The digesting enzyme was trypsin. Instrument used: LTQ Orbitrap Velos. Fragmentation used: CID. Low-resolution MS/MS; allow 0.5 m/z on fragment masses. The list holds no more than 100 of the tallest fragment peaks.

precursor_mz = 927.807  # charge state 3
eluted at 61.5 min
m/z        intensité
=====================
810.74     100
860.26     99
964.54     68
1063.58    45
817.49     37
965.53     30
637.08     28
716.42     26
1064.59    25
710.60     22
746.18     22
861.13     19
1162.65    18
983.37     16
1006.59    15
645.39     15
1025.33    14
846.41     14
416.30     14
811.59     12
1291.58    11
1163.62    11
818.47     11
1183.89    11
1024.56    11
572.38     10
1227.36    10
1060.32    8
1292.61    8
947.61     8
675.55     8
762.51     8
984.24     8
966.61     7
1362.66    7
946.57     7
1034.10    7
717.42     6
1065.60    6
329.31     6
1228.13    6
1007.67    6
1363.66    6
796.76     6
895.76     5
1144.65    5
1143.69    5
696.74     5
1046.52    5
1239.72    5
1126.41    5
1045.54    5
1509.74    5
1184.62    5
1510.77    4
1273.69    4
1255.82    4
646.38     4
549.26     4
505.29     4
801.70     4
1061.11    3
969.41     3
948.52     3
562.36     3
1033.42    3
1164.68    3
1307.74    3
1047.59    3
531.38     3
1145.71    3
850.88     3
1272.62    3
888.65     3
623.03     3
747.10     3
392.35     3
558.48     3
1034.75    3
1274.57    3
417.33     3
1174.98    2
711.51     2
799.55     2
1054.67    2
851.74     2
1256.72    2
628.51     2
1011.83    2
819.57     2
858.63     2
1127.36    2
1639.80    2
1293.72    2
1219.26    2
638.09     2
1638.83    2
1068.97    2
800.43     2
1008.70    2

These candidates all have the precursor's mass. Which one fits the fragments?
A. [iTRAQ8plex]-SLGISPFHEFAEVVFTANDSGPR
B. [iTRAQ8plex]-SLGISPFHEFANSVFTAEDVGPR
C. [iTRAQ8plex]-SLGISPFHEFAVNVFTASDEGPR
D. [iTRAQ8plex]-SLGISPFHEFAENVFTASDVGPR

Answer: A

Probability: 99%
Peak identities: y3 at 329.31, y4 at 416.30, y5 at 531.38, y6 at 645.39, y7 at 716.42, y8 at 817.49, y9 at 964.54, y10 at 1063.58, y11 at 1162.65, y12 at 1291.58, y13 at 1362.66, y14 at 1509.74, y15 at 1638.83, y16++ at 888.65, b1 at 392.35, b3 at 562.36, b4 at 675.55, b5 at 762.51, b7 at 1006.59, b8 at 1143.69, b8++ at 572.38, b9++ at 637.08, b10++ at 710.60, b11++ at 746.18, b12++ at 810.74, b13++ at 860.26, b15++ at 983.37, b19++ at 1183.89, b20++ at 1227.36, y9-H2O at 946.57, y10-NH3 at 1046.52, y11-H2O at 1144.65, y12-H2O at 1273.69, b16-H2O++ at 1024.56, b17-H2O++ at 1060.32, y4 isotope at 417.33, y7 isotope at 717.42, y8 isotope at 818.47, y9 isotope at 965.53, b7 isotope at 1007.67, y10-NH3 isotope at 1047.59, y10 isotope at 1064.59, y11-H2O isotope at 1145.71, y11 isotope at 1163.62, y12-H2O isotope at 1274.57, y12 isotope at 1292.61, y13 isotope at 1363.66, y14 isotope at 1510.77, y15 isotope at 1639.80